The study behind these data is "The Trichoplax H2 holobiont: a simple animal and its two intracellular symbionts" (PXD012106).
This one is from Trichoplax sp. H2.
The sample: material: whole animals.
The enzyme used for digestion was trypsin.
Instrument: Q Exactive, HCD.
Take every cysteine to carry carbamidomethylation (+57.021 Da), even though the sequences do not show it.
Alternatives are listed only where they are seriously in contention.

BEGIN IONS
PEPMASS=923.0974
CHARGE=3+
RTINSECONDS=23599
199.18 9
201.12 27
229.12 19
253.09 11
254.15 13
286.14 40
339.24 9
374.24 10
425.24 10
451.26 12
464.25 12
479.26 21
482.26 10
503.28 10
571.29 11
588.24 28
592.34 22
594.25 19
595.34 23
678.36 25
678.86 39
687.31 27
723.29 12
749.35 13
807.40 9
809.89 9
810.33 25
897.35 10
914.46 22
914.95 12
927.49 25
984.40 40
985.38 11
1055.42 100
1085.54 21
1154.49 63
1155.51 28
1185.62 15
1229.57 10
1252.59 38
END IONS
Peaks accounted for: 1055.42 y10; 1154.49 y11; 588.24 internal PFNDN; 201.12 y2-17; 687.31 internal PFNDNV; 927.49 b9; 810.33 y7; 595.34 b6; 594.25 y5; 229.12 internal LD; 254.15 b3; 723.29 y6; 464.25 b5-18; 425.24 internal PVLD; 897.35 y8; 482.26 b5
Rank 1: GPVLDIAFNPFNDNVVASSSEDCTAK [0.90]
Bond coverage: 10 of 25
Protein: Coronin (TRIADDRAFT_36434, B3S666)
Protein positions: 82-107
Measured neutral mass: 2766.270 Da